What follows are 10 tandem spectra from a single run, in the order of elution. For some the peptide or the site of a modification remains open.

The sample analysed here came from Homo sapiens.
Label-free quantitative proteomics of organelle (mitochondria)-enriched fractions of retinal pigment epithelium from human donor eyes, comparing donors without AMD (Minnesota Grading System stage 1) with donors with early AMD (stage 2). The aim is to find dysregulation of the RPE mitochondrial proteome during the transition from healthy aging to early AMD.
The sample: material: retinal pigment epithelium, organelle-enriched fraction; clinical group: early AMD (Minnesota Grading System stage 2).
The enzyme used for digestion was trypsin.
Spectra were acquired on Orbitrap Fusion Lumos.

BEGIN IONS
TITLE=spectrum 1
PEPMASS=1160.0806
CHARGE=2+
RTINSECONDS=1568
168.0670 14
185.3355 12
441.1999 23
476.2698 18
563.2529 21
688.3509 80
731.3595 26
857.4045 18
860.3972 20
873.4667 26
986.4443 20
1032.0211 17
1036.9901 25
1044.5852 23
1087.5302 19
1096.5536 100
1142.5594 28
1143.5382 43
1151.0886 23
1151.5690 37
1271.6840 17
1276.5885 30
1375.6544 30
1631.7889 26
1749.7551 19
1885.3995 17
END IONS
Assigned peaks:
476.2698: y4
688.3509: y6
873.4667: y8
1271.6840: y12
731.3595: b6
860.3972: b7
1276.5885: b11
1375.6544: b12
1151.5690: precursor-NH3²⁺
441.1999: int. PN[Deamidated]EV
Best hit: KESKEEETSIDVAGKPN[Deamidated]EVTK - strong, 90%

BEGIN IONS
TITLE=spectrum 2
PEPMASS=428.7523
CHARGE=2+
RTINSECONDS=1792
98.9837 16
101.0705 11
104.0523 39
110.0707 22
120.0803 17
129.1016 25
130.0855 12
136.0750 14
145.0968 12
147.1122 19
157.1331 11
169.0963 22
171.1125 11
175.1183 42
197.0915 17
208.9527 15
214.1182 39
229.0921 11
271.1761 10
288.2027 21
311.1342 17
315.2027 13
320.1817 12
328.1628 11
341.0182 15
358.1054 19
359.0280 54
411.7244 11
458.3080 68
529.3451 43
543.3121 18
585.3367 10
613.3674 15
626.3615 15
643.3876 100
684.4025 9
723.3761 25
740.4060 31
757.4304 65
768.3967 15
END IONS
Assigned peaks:
175.1183: y1
288.2027: y2
458.3080: y4
529.3451: y5
643.3876: y6
757.4304: y7
214.1182: b2
328.1628: b3
271.1761: y2-NH3
626.3615: y6-NH3
740.4060: y7-NH3
197.0915: b2-NH3
311.1342: b3-NH3
171.1125: int. GI
229.0921: int. NN
Best hit: VNNAGILR - very strong, 99%

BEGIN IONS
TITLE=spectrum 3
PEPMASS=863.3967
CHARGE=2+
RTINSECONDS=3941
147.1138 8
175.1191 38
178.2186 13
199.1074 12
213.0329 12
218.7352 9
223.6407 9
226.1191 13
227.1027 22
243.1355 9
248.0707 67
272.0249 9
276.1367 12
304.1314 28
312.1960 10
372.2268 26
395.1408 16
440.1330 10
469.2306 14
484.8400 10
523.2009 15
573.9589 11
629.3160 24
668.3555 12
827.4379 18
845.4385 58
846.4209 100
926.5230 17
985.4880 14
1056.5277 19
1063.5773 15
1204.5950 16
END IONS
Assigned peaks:
629.3160: y6
985.4880: y9
1056.5277: y10
248.0707: b2
395.1408: b3
523.2009: b4
469.2306: int. PEIE
Best hit: SC[Carbamidomethyl]FQFANNKPEIEAA - strong, 90%

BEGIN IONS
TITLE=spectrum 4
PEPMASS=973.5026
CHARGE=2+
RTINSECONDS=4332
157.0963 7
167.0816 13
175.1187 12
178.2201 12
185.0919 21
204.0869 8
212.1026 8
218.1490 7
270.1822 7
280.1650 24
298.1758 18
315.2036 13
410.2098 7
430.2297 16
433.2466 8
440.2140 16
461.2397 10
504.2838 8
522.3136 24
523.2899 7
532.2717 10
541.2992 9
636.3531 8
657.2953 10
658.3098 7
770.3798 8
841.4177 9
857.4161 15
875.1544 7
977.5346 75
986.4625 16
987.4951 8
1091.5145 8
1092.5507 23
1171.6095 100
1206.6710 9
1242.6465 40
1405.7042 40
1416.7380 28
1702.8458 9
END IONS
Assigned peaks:
218.1490: y2
315.2036: y3
1171.6095: y11
1242.6465: y12
1405.7042: y13
541.2992: b6
298.1758: y3-NH3
410.2098: b5-H2O
523.2899: b6-H2O
461.2397: int. PSIY
657.2953: int. PSTYAH
Best hit: SGVPSIYAPSTYAHLSPAK - strong, 90%

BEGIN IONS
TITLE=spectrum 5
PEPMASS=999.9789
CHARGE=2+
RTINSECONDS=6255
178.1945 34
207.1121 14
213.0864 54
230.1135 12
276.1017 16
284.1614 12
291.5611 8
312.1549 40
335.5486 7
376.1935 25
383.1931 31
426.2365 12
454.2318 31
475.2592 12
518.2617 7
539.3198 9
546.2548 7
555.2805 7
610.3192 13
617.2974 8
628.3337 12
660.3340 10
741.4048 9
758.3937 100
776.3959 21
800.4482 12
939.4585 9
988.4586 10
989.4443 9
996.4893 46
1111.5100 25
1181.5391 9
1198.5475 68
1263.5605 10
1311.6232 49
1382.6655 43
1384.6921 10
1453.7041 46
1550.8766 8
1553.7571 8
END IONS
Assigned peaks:
376.1935: y3
475.2592: y4
776.3959: y6
939.4585: y7
996.4893: y8
1111.5100: y9
1198.5475: y10
1311.6232: y11
1382.6655: y12
1453.7041: y13
546.2548: b5
617.2974: b6
758.3937: y6-H2O
1181.5391: y10-NH3
207.1121: a2
518.2617: a5
213.0864: int. PD
312.1549: int. PDV
383.1931: int. PDVA
454.2318: int. PDVAA
Best hit: AYPDVAALSDGYW[Oxidation]VVSNR - moderate, 75%

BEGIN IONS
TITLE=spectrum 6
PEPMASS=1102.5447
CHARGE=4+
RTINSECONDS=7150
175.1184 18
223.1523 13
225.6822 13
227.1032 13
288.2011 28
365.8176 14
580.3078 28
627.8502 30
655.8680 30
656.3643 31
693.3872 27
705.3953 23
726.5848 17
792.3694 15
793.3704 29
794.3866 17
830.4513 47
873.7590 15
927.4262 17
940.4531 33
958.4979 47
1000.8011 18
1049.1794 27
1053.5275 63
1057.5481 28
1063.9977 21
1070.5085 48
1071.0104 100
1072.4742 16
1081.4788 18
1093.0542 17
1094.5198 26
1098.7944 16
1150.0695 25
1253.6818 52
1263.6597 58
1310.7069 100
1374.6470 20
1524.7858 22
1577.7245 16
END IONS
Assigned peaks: none made
Best hit: not identified

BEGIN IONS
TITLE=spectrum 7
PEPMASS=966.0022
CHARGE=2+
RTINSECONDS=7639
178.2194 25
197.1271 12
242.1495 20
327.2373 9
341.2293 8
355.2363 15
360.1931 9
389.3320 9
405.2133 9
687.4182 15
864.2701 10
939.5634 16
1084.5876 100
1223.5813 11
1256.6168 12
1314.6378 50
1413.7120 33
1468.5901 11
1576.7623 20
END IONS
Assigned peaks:
687.4182: y7
1084.5876: y10
1314.6378: y12
1413.7120: y13
1576.7623: y14
242.1495: b3
355.2363: b4
327.2373: a4
Best hit: AGLLYVDDPNWSGIGVVR - strong, 90%

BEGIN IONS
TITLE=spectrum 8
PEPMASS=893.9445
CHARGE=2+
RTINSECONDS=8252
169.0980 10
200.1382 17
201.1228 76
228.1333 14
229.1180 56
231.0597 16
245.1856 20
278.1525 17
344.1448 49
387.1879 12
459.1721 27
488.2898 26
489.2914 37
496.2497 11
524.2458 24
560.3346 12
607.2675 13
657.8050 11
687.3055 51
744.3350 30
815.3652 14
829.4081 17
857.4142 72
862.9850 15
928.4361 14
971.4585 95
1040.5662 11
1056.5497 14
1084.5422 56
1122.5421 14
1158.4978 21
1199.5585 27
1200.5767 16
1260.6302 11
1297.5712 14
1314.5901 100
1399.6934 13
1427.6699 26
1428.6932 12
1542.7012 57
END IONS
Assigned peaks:
245.1856: y2
387.1879: b4
524.2458: b5
687.3055: b6
744.3350: b7
857.4142: b8
971.4585: b9
1084.5422: b10
1199.5585: b11
1314.5901: b12
657.8050: b12²⁺
1427.6699: b13
1542.7012: b14
1297.5712: b12-NH3
496.2497: a5
1056.5497: a10
200.1382: int. IN-CO
201.1228: int. VT
228.1333: int. IN
229.1180: int. ID
231.0597: int. DD
344.1448: int. IDD
459.1721: int. DDID
Best hit: GVTEHYGINIDDIDLI - very strong, 99%

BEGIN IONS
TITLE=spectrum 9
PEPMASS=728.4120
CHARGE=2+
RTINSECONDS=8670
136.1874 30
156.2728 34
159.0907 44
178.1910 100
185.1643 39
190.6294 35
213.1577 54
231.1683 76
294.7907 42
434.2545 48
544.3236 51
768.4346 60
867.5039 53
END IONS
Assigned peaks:
231.1683: y2
213.1577: b2
768.4346: b6
867.5039: b7
185.1643: a2
159.0907: imm. W
Best hit: LVWQQLVDTAALV - moderate, 80%

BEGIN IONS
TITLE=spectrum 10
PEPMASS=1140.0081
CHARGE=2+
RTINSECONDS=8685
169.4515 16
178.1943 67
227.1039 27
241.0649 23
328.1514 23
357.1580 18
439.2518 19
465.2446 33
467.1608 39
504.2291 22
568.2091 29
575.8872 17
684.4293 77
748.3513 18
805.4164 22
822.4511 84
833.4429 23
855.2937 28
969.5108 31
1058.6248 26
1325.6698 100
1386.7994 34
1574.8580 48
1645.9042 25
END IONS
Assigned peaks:
465.2446: y4
822.4511: y7
969.5108: y8
1325.6698: y11
241.0649: b2
467.1608: b4
568.2091: b5
855.2937: b8
805.4164: y7-NH3
227.1039: int. PE
328.1514: int. PET
357.1580: int. VPC[Carbamidomethyl]
504.2291: int. PC[Carbamidomethyl]VF
748.3513: int. PC[Carbamidomethyl]VFPF
Best hit: C[Pyro-carbamidomethyl]PPETDDGVPC[Carbamidomethyl]VFPFIFNGK - weak, 40%